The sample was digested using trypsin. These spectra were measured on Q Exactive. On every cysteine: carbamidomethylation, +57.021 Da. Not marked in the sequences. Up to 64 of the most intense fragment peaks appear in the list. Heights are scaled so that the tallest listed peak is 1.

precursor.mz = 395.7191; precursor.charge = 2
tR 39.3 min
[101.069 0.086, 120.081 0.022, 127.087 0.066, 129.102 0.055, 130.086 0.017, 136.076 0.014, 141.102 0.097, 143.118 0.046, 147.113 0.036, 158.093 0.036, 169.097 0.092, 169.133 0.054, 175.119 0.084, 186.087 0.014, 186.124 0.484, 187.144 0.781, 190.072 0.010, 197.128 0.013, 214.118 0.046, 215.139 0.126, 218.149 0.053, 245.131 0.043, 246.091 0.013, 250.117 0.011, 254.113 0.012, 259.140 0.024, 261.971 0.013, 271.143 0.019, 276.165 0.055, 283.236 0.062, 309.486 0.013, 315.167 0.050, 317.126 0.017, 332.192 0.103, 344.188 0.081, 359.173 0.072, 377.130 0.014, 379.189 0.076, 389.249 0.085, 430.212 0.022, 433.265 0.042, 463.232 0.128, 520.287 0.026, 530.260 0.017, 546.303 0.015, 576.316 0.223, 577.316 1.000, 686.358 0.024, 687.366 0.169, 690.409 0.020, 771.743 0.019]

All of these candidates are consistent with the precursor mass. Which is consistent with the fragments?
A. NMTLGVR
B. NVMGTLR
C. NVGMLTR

NVGMLTR, option C. Matched b and y fragment ions: 2 for A, 4 for B and 7 for C.

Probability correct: 90%
Assigned peaks: [(577.316, "y_5"), (186.124, "a_2"), (389.249, "y_3"), (175.119, "y_1"), (276.165, "y_2"), (214.118, "b_2"), (158.093, "y_1-17"), (520.287, "y_4"), (259.140, "y_2-17"), (271.143, "b_3"), (254.113, "b_3-17")]